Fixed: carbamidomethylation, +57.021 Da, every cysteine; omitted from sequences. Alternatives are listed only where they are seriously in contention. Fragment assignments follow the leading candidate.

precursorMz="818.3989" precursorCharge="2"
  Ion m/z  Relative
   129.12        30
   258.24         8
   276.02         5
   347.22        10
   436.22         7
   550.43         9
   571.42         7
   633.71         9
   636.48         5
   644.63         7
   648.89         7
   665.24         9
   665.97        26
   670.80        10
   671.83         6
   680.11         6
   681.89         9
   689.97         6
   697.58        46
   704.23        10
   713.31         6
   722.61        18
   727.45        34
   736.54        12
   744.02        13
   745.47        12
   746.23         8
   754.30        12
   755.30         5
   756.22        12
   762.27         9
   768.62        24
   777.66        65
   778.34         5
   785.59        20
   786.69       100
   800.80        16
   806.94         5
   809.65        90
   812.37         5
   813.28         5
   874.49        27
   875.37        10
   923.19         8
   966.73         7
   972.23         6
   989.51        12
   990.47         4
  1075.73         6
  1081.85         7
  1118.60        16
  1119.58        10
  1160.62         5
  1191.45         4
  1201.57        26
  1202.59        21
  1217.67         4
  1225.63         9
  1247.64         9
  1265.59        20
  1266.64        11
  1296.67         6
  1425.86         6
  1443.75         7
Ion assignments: 129.12 [y1-18], 258.24 [y2-18], 347.22 [y3], 571.42 [y5-18], 697.58 [y11(2+)], 727.45 [y6-18], 745.47 [y6], 762.27 [b6], 809.65 [precursor-18(2+)], 874.49 [y7], 875.37 [y7 M+1], 989.51 [y8], 990.47 [y8 M+1], 1118.60 [y9], 1119.58 [y9 M+1], 1160.62 [b9], 1247.64 [y10-18], 1265.59 [y10], 1266.64 [y10 M+1]
Sequence: ELKM(ox)EDERIEAEK, probability 0.99
Modifications: oxidation on M4; Calculated mass: 1634.7822 Da; Backbone bonds with an ion: 8 of 12; Residues whose order the peaks leave open: E1-L2, R8-I9, A11-K13

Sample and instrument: The sample comes from Arabidopsis thaliana. Cleaved with trypsin. Which instrument? Orbitrap Fusion. Fragment tolerance: 0.5 m/z.